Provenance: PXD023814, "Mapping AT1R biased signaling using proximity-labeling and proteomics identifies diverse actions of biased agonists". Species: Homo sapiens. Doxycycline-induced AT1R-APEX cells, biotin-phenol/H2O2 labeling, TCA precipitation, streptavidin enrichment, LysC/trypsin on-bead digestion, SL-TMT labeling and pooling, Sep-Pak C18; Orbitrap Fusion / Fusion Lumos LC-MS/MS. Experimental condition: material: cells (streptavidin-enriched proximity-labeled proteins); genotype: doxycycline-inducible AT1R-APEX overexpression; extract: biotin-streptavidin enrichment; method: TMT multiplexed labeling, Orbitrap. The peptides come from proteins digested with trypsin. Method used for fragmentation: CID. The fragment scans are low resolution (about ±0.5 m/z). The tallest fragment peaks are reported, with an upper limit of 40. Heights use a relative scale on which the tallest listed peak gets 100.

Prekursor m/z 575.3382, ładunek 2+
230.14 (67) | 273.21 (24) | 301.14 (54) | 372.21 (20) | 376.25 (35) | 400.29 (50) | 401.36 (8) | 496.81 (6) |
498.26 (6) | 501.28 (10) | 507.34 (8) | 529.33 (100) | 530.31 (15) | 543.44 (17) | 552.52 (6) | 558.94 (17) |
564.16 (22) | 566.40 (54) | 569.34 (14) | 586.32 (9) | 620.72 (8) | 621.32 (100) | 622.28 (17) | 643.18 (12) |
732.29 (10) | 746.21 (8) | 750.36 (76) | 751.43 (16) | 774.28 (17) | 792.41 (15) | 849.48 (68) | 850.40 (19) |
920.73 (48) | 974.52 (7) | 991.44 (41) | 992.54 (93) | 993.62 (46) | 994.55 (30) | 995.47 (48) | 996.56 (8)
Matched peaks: 273.21 -> a1+ | 301.14 -> b1+ | 372.21 -> a2+ | 376.25 -> y1+ | 400.29 -> b2+ | 401.36 -> b2+ isotope | 501.28 -> a3+ | 507.34 -> y2+ | 529.33 -> b3+ | 530.31 -> b3+ isotope | 564.16 -> y3+ | 566.40 -> precursor-H2O++ | 586.32 -> b4+ | 621.32 -> y4+ | 622.28 -> y4+ isotope | 643.18 -> b5+ | 732.29 -> y5-H2O+ | 750.36 -> y5+ | 751.43 -> y5+ isotope | 774.28 -> b6+ | 849.48 -> y6+ | 850.40 -> y6+ isotope
Sequences that fit:
- [TMT6plex]-AVEGGMK[TMT6plex]	99%
Modified residues: a TMT 6/10/11-plex tag on the N-terminus and a TMT 6/10/11-plex tag on K7 | Elemental formula: C44[13C]8H90N10[15N]2O14S | Calculated mass: 1148.6629 Da | Mass error: -0.9 ppm | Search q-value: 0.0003 | From protein: CD63 antigen (CD63, P08962) | Organism: Homo sapiens